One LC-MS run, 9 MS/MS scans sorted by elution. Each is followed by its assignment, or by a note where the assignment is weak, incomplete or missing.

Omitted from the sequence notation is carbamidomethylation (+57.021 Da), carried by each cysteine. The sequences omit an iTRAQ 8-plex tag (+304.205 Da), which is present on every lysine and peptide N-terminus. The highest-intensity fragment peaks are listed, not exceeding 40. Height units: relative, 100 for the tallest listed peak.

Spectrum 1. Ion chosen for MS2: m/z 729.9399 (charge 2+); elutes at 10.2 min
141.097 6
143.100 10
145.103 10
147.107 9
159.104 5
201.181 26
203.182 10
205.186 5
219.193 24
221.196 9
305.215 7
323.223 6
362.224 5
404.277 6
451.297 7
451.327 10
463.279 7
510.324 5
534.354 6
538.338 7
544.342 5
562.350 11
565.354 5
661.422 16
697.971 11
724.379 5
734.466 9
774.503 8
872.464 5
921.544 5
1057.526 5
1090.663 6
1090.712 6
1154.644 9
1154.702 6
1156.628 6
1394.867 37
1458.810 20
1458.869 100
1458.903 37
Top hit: GTVVLM(+15.99)SK - highly likely, 90%
Theoretical neutral mass: 1457.8737 Da; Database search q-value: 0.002; Observed mass: 1457.865 Da
Annotation: 661.422: b4, 562.350: b3, 451.327: y1, 774.503: b5, 305.215: tag ion, 463.279: b2, 534.354: a3, 544.342: b3-H2O, 921.544: b6

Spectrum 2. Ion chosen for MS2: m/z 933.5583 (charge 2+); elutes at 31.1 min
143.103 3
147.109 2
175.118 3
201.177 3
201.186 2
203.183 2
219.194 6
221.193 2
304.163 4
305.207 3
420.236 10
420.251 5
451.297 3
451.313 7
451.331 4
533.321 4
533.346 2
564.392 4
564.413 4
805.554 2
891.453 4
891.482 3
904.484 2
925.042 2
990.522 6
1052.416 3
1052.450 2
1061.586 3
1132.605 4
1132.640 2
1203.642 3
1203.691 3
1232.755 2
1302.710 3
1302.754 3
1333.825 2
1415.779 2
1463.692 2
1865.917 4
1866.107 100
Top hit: DITQEVAAAVIK - almost certain, 99%
Theoretical neutral mass: 1865.1083 Da; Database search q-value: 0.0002; Observed mass: 1865.102 Da
Annotation: 1866.107: precursor, 420.236: b1, 451.313: y1, 990.522: b6, 533.321: b2, 1132.605: b8, 564.392: y2, 891.482: b5, 1203.642: b9, 1061.586: b7, 1302.710: b10, 925.042: precursor-NH3++, 805.554: y5, 1415.779: b11, 1333.825: y10, 1232.755: y9

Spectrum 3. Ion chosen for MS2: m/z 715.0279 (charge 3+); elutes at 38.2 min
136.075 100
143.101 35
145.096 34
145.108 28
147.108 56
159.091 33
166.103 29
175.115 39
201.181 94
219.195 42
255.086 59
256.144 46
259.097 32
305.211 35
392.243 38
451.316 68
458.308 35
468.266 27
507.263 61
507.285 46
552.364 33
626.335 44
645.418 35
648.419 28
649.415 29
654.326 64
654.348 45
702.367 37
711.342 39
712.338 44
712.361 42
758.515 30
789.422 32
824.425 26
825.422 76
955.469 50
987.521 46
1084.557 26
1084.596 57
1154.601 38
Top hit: SDFYNQPWVEDAVIR - almost certain, 99%
Theoretical neutral mass: 2142.0689 Da; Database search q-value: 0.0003; Source protein: DM2 domain-containing protein (Ahy_A10g047191, A0A444X9N7); Residues: 514-528; Observed mass: 2142.062 Da
Annotation: 136.075: imm(Y), 507.263: b2, 1084.596: y9, 987.521: y8, 654.348: b3, 626.335: a3, 175.115: y1, 392.243: b1, 702.367: y6, 458.308: y4, 305.211: tag ion, 159.091: imm(W)

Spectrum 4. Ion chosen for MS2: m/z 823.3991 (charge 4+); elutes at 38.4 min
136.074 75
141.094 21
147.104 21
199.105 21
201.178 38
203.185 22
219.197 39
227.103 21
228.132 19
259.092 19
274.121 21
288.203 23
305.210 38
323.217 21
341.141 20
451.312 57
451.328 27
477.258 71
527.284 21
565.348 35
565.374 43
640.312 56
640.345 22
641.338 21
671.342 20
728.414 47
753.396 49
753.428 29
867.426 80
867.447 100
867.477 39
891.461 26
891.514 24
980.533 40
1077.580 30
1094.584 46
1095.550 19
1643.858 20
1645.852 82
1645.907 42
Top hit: GDYLNINPENTLCLSDM(+15.99)EYYNK - highly likely, 90%
Theoretical neutral mass: 3289.5733 Da; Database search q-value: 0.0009; Observed mass: 3289.567 Da
Annotation: 867.447: b5, 136.074: imm(Y), 477.258: b2, 451.312: y1, 640.312: b3, 753.396: b4, 728.414: y3, 1094.584: b7, 980.533: b6, 305.210: tag ion, 565.348: y2, 341.141: internal-NPE

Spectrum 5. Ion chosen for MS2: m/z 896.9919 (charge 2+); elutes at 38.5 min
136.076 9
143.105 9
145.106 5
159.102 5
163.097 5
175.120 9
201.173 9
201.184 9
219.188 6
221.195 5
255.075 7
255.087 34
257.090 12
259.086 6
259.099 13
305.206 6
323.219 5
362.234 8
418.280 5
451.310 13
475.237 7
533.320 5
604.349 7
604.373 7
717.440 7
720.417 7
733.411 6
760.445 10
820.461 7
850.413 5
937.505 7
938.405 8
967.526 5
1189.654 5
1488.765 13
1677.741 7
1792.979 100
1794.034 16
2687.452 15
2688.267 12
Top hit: GELIGGSDIVMELR - highly likely, 90%
Theoretical neutral mass: 1791.9707 Da; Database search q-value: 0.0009; Source protein: Thioredoxin domain-containing protein (Ahy_A03g011579, A0A445DR51); Residues: 467-480; Observed mass: 1791.969 Da
Annotation: 1792.979: precursor, 760.445: y6, 175.120: y1, 362.234: b1, 717.440: b4, 604.349: b3

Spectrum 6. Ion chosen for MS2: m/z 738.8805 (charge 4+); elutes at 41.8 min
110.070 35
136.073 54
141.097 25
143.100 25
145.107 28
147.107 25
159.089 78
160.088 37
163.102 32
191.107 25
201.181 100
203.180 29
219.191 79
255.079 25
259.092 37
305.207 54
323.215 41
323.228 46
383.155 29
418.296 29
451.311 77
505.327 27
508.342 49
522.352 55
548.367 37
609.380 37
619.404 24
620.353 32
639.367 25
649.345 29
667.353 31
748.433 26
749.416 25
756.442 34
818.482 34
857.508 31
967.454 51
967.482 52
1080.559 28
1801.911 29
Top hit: SSTSWNIAPSNWQFGQTFTGK - highly likely, 90%
Theoretical neutral mass: 2951.5027 Da; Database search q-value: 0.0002; Source protein: Expansin (Ahy_A03g016738, A0A445E475); Residues: 236-256; Observed mass: 2951.493 Da
Annotation: 159.089: imm(W), 451.311: y1, 967.482: b6, 508.342: y2, 609.380: y3, 756.442: y4, 857.508: y5, 667.353: b4, 649.345: b4-H2O, 1801.911: y13, 1080.559: b7

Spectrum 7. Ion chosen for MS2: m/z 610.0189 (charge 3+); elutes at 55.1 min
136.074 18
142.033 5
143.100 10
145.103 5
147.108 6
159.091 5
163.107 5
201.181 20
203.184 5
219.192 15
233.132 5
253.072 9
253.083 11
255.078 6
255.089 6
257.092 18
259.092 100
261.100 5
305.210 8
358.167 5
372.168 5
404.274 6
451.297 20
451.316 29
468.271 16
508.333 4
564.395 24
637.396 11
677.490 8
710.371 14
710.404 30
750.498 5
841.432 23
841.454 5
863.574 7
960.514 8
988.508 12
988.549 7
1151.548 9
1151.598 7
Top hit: YLEMFYILK - almost certain, 99%
Theoretical neutral mass: 1827.0466 Da; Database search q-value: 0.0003; Observed mass: 1827.035 Da
Annotation: 710.404: b3, 451.316: y1, 564.395: y2, 136.074: imm(Y), 468.271: b1, 988.508: b5, 960.514: a5, 305.210: tag ion, 677.490: y3, 841.454: b4

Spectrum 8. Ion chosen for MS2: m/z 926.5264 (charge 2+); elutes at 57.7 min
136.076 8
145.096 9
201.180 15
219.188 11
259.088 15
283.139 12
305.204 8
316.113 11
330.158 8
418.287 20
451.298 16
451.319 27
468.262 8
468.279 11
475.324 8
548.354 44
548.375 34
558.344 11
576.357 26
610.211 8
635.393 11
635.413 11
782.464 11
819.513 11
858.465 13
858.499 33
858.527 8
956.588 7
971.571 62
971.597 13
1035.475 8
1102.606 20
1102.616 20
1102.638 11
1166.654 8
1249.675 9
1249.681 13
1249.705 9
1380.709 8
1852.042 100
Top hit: YADEILSVVLAQAR - about even, 60%
Observed mass: 1851.038 Da
Annotation: 1852.042: precursor, 468.279: b1, 558.344: y5, 136.076: imm(Y), 956.588: y9

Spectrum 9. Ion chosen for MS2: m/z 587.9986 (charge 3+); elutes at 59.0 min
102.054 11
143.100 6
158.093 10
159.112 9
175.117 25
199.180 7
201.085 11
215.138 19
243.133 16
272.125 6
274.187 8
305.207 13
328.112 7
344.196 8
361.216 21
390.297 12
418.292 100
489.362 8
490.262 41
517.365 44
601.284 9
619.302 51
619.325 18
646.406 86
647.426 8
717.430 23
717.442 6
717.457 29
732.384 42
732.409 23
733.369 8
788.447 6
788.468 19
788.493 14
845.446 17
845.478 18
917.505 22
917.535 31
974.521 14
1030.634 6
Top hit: LVEAAELLEESVR - almost certain, 99%
Theoretical neutral mass: 1760.9827 Da; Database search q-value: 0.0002; Observed mass: 1760.974 Da
Annotation: 418.292: b1, 646.406: b3, 619.302: y5, 517.365: b2, 732.384: y6, 490.262: y4, 917.535: b6, 175.117: y1, 361.216: y3, 215.138: internal-EL-CO, 845.478: y7, 243.133: internal-EL, 788.493: b5, 974.521: y8, 390.297: a1, 102.054: imm(E), 201.085: internal-EA, 158.093: y1-NH3, 601.284: y5-H2O, 489.362: a2, 274.187: y2, 344.196: y3-NH3, 272.125: internal-EAA, 717.442: b4

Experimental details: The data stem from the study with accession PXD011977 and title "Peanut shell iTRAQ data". The sample is from Arachis hypogaea. Digestion was done with trypsin. These spectra were measured on TripleTOF 5600.